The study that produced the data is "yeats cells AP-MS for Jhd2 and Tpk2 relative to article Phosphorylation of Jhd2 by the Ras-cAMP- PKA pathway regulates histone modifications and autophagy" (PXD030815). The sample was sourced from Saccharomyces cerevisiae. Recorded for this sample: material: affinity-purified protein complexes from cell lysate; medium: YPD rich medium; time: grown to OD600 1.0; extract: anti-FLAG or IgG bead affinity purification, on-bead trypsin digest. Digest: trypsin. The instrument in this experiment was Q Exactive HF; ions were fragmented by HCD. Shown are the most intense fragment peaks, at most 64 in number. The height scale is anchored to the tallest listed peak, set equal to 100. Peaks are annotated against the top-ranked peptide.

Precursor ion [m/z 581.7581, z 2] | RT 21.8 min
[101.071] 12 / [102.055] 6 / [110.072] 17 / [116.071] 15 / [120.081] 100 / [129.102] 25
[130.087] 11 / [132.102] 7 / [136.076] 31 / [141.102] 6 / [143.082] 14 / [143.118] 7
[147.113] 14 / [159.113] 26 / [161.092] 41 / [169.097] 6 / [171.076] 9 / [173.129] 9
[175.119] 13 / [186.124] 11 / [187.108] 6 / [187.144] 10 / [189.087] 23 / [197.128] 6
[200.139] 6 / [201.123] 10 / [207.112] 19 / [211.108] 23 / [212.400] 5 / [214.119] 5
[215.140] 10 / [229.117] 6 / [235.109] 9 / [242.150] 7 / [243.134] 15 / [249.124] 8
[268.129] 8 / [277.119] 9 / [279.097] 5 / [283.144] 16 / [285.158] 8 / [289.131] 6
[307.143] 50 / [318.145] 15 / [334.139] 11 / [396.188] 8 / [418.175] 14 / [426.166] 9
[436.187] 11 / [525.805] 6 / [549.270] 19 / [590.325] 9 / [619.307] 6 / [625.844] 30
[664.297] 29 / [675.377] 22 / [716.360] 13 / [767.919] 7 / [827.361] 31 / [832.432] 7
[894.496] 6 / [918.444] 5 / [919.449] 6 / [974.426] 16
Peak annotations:
  147.113 y1
  307.143 y2
  436.187 y3
  549.270 y4
  664.297 y5
  827.361 y6
  974.426 y7
  189.087 b2
  129.102 y1-H2O
  130.087 y1-NH3
  289.131 y2-H2O
  418.175 y3-H2O
  171.076 b2-H2O
  318.145 b3-H2O
  161.092 a2
  201.123 internal DL-CO
  207.112 internal SF-CO
  215.140 internal LE-CO
  229.117 internal DL
  235.109 internal SF
  243.134 internal LE
  279.097 internal YD
  426.166 internal FYD
  102.055 E immonium
  120.081 F immonium
  136.076 Y immonium
Match: TSFYDLEC(+57.02)K [99%]
Molecular formula: C51H75N11O18S
Calculated mass: 1161.5012 Da
Matched intensity: 57%
Species: Saccharomyces cerevisiae
Precursor neutral mass: 1161.502 Da
Cleavage: one end was not made by the enzyme